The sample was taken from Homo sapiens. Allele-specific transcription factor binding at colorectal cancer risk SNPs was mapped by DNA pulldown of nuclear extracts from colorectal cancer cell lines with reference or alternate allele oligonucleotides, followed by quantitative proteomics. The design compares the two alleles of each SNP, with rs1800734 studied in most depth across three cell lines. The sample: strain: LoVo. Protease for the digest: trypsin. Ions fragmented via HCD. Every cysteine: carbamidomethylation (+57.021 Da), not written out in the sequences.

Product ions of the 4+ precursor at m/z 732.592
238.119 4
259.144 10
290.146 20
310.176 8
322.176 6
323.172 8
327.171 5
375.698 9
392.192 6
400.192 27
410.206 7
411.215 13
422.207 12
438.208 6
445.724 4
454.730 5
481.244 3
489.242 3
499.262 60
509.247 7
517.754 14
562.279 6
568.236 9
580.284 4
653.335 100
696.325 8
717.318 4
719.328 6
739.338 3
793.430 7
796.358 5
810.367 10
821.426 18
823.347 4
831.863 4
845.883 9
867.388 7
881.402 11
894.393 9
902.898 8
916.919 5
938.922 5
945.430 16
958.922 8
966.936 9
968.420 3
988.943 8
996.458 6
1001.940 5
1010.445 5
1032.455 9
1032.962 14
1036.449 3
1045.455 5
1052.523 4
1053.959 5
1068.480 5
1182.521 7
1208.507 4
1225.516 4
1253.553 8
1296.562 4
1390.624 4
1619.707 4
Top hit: RQDVPGPASSGAAAASAHAADWNK[Carbamyl]YDDR
Confidence: 0.99
Mods: carbamylation on K24
Elemental formula: C122H183N41O44
Theoretical neutral mass: 2926.3343 Da
Explained intensity: 69%
Bonds covered: 18 of 27
From protein: Uveal autoantigen with coiled-coil domains and ankyrin repeats (UACA, Q9BZF9)
Measured neutral mass: 2926.339 Da
Order not fixed by the main ion series: R1-D3, P5-G6, S16-A17, A20-N23, Y25-D26, D27-R28
What each peak is:
238.119 4 none
259.144 10 none
290.146 20 y2
310.176 8 none
322.176 6 none
323.172 8 internal PGPA
327.171 5 b6 2+
375.698 9 b7 2+
392.192 6 none
400.192 27 b3
410.206 7 internal PGPAS
411.215 13 b8 2+
422.207 12 none
438.208 6 none
445.724 4 b9-H2O 2+
454.730 5 b9 2+
481.244 3 b4-H2O
489.242 3 b10-H2O 2+
499.262 60 b4
509.247 7 none
517.754 14 b11-H2O 2+
562.279 6 b12 2+
568.236 9 y4
580.284 4 none
653.335 100 b6
696.325 8 none
717.318 4 y11 2+
719.328 6 none
739.338 3 y5
793.430 7 a8
796.358 5 y13 2+
810.367 10 y24 3+
821.426 18 b8
823.347 4 y14-NH3 2+
831.863 4 y14 2+
845.883 9 none
867.388 7 y15 2+
881.402 11 none
894.393 9 y16-NH3 2+
902.898 8 y16 2+
916.919 5 none
938.922 5 none
945.430 16 none
958.922 8 none
966.936 9 y18 2+
968.420 3 none
988.943 8 none
996.458 6 none
1001.940 5 y19-NH3 2+
1010.445 5 y19 2+
1032.455 9 none
1032.962 14 none
1036.449 3 none
1045.455 5 y20-NH3 2+
1052.523 4 b11
1053.959 5 y20 2+
1068.480 5 none
1182.521 7 none
1208.507 4 y9-NH3
1225.516 4 y9
1253.553 8 b25-NH3 2+
1296.562 4 y10
1390.624 4 none
1619.707 4 none